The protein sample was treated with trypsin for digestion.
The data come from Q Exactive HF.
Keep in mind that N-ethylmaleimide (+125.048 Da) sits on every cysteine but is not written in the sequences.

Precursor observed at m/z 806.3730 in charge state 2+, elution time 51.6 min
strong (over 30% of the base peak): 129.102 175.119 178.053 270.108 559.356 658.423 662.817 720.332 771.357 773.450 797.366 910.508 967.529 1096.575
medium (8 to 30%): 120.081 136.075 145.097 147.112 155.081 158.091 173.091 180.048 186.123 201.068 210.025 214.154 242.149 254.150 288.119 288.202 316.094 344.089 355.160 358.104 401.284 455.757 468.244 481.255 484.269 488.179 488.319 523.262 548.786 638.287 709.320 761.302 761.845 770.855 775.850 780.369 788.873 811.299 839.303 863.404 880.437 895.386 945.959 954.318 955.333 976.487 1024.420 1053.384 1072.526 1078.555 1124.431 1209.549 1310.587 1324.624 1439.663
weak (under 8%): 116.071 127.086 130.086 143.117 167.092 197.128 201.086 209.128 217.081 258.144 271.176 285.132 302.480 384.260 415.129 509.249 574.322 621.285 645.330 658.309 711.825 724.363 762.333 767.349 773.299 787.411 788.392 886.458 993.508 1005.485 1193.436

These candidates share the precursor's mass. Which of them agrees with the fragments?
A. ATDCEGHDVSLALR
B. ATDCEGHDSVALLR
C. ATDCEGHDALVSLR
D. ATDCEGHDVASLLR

Answer: D

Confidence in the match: confident, 99%
Labelled peaks: y7 = 773.450, y9 = 967.529, y1 = 175.119, y6 = 658.423, y5 = 559.356, y8 = 910.508, y11^2+ = 662.817, y12^2+ = 720.332, b3-H2O = 270.108, precursor-H2O^2+ = 797.366, y10 = 1096.575, y13^2+ isotope = 771.357, y8^2+ = 455.757, b8 = 954.318, y13^2+ = 770.855, y4 = 488.319, y12 = 1439.663, y9^2+ = 484.269, y11 = 1324.624, b2-H2O = 155.081, b2 = 173.091, a2 = 145.097, b7 = 839.303, a7 = 811.299, b3 = 288.119, internal-DC-CO = 316.094, y2 = 288.202, y3 = 401.284, b9 = 1053.384, y1-NH3 = 158.091, internal-DC = 344.089, y13-H2O^2+ = 761.845, y10-H2O = 1078.555, internal-CE = 358.104, y10^2+ = 548.786, b10 = 1124.431, y2-NH3 = 271.176, internal-TD = 217.081, internal-VAS = 258.144, y12-NH3^2+ = 711.825, y3-NH3 = 384.260, y13-NH3^2+ = 762.333, internal-CEG = 415.129